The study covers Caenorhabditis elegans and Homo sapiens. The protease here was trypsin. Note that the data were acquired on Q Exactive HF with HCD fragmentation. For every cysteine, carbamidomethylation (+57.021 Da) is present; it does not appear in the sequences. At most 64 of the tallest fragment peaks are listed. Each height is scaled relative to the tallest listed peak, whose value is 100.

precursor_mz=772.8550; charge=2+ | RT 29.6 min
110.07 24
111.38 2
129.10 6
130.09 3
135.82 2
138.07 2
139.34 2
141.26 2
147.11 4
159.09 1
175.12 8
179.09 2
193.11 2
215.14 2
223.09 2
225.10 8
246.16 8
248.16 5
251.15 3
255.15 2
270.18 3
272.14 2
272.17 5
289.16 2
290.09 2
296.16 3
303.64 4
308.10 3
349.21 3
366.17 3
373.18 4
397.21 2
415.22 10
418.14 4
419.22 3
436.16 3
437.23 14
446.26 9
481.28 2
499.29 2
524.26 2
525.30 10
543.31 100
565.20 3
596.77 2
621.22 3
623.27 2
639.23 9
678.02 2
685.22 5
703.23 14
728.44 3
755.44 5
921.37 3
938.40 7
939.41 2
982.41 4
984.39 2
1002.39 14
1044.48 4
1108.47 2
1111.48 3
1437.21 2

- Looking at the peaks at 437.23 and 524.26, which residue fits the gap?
  Observed difference: 87.03. Matching residue: serine (S). Residue mass: 87.03.

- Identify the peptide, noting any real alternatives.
  WLHSM(ox)TDDPPTTK 99%

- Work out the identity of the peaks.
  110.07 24 Imm-H
111.38 2 n/a
129.10 6 y1-H2O
130.09 3 y1-NH3
135.82 2 n/a
138.07 2 n/a
139.34 2 n/a
141.26 2 n/a
147.11 4 y1
159.09 1 Imm-W
175.12 8 n/a
179.09 2 n/a
193.11 2 n/a
215.14 2 n/a
223.09 2 n/a
225.10 8 internal-HS
246.16 8 n/a
248.16 5 y2
251.15 3 internal-LH
255.15 2 n/a
270.18 3 n/a
272.14 2 n/a
272.17 5 a2
289.16 2 n/a
290.09 2 n/a
296.16 3 internal-PPT
303.64 4 n/a
308.10 3 n/a
349.21 3 y3
366.17 3 n/a
373.18 4 n/a
397.21 2 internal-PPTT
415.22 10 n/a
418.14 4 n/a
419.22 3 b3-H2O
436.16 3 n/a
437.23 14 b3
446.26 9 y4
481.28 2 n/a
499.29 2 n/a
524.26 2 b4
525.30 10 y5-H2O
543.31 100 y5
565.20 3 n/a
596.77 2 n/a
621.22 3 n/a
623.27 2 y11^2
639.23 9 n/a
678.02 2 n/a
685.22 5 n/a
703.23 14 n/a
728.44 3 n/a
755.44 5 n/a
921.37 3 n/a
938.40 7 b8-CH4SO
939.41 2 n/a
982.41 4 n/a
984.39 2 b8-H2O
1002.39 14 b8
1044.48 4 y10-CH4SO
1108.47 2 y10
1111.48 3 n/a
1437.21 2 n/a

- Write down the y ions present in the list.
  y1, y2, y3, y4, y5, y10 and y11.

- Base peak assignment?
  What appears at m/z 543.31 is y5, namely the last 5 residues (PPTTK), charge 1+.

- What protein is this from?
  NADH dehydrogenase [ubiquinone] 1 alpha subcomplex subunit 12 (NDUFA12, Q9UI09, Homo sapiens), residues 89 to 101.

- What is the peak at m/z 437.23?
  The peak at m/z 437.23 belongs to b3, i.e. the first 3 residues (WLH), charge 1+.